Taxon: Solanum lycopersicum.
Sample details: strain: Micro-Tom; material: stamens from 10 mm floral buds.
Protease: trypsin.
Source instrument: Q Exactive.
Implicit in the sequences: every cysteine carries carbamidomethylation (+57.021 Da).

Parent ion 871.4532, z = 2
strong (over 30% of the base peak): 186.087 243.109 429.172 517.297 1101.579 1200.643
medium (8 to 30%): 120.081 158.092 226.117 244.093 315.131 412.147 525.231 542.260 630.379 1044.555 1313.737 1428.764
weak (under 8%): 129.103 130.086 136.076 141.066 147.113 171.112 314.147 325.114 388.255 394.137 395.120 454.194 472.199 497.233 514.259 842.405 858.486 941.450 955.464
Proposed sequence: NAGADIVGGEDLIEQIK [99%]
Modified residues: none | Mass error: +1.4 ppm | Share of listed intensity explained: 84% | Cleavages seen: 12 of 16 | From protein: Ribosomal protein (LOC101256124, A0A3Q7EJ55) | Observed mass: 1740.892 Da
Interpreted peaks:
* 129.103 = y1-H2O
* 130.086 = y1-NH3
* 147.113 = y1
* 158.092 = a2
* 186.087 = b2
* 243.109 = b3
* 244.093 = internal GAD
* 314.147 = b4
* 315.131 = internal AGAD
* 388.255 = y3
* 412.147 = b5-NH3
* 429.172 = b5
* 514.259 = a6
* 517.297 = y4
* 525.231 = b6-NH3
* 542.260 = b6
* 630.379 = y5
* 858.486 = y7
* 1044.555 = y9
* 1101.579 = y10
* 1200.643 = y11
* 1313.737 = y12
* 1428.764 = y13